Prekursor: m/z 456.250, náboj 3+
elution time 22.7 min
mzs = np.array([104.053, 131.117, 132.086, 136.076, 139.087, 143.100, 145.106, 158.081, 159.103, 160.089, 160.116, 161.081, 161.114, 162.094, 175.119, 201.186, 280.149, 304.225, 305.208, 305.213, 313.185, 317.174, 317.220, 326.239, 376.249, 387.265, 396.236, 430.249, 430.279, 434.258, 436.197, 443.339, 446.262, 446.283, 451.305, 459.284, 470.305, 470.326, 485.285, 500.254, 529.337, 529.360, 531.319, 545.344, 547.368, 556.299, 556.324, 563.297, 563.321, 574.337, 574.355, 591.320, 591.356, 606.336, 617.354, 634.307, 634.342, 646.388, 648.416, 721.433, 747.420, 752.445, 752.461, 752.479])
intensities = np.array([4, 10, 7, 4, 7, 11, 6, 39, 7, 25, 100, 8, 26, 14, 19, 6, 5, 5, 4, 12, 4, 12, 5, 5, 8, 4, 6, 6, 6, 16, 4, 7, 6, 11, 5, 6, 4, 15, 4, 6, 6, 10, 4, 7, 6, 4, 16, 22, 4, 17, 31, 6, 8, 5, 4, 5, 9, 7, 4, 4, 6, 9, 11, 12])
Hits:
#1 [+304.2054]-EEALALM[+15.9949]NR, 90%
Mods: an iTRAQ 8-plex tag on the N-terminus and oxidation on M7
Molecular formula: C50[13C]7H99N16[15N]O19S
Calculated monoisotopic mass: 1365.7229 Da
Explained intensity: 17%
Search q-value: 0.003
Protein: Pantetheinase (VNN1, A0ABI7XA64)
Residues: 48-56
Peaks accounted for:
175.119: y1+
436.197: y3+
434.258: b1+
563.297: b2+
634.342: b3+
747.420: b4+
485.285: y4-CH4SO+
556.324: y5-CH4SO+
606.336: a3+
104.053: imm(M)
305.213: intact tag

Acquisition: Sampled organism(s): Felis catus. Sample details: time: 7 days post-infection. The protein sample was treated with trypsin for digestion. Acquisition was done on TripleTOF 5600.